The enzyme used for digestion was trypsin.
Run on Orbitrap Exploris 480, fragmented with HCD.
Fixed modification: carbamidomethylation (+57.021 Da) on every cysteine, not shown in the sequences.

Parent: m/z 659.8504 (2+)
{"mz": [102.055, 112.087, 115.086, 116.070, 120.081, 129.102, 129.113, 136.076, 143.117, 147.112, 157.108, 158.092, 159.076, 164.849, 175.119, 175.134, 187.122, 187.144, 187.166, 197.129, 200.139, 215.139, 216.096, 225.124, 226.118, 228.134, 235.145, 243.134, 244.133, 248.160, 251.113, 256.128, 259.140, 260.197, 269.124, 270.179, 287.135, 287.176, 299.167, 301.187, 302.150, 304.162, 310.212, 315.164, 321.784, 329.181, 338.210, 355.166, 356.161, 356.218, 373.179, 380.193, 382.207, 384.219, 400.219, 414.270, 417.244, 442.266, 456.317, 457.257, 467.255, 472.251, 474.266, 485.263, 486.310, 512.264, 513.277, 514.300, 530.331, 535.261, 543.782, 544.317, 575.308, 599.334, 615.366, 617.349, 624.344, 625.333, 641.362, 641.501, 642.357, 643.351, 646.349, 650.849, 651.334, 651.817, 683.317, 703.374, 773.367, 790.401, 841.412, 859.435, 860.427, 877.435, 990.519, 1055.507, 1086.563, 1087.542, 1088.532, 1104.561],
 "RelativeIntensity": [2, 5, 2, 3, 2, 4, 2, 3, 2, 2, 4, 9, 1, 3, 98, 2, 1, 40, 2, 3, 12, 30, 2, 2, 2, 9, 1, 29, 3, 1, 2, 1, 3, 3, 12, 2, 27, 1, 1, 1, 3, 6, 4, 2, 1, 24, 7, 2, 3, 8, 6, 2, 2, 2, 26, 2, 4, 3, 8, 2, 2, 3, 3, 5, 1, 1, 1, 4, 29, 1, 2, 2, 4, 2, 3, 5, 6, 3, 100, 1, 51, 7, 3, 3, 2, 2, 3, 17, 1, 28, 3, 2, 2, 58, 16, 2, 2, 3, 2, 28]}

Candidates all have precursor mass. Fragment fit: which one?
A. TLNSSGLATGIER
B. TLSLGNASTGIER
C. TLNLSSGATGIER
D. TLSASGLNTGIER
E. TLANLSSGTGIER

C

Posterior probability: 0.99
Labelled peaks: [(175.12, "y1"), (877.44, "y9"), (187.14, "a2"), (215.14, "b2"), (243.13, "int IE"), (790.40, "y8"), (1104.56, "y11"), (287.14, "y2-NH3"), (400.22, "y3-NH3"), (329.18, "b3"), (703.37, "y7"), (990.52, "y10"), (200.14, "int LN-CO"), (228.13, "int LN"), (158.09, "y1-NH3"), (304.16, "y2"), (112.09, "immonium R-NH3"), (575.31, "y5"), (417.24, "y3"), (157.11, "y1-H2O"), (646.35, "y6"), (474.27, "y4"), (442.27, "b4"), (197.13, "b2-H2O"), (650.85, "parent-H2O^2"), (1087.54, "y11-NH3"), (129.11, "immonium R"), (651.33, "parent-NH3^2"), (315.16, "y6-NH3^2"), (414.27, "a4"), (543.78, "y11-H2O^2"), (102.06, "immonium E"), (216.10, "int SGA"), (225.12, "int IE-H2O"), (512.26, "b5-NH3"), (301.19, "a3"), (159.08, "int TG")]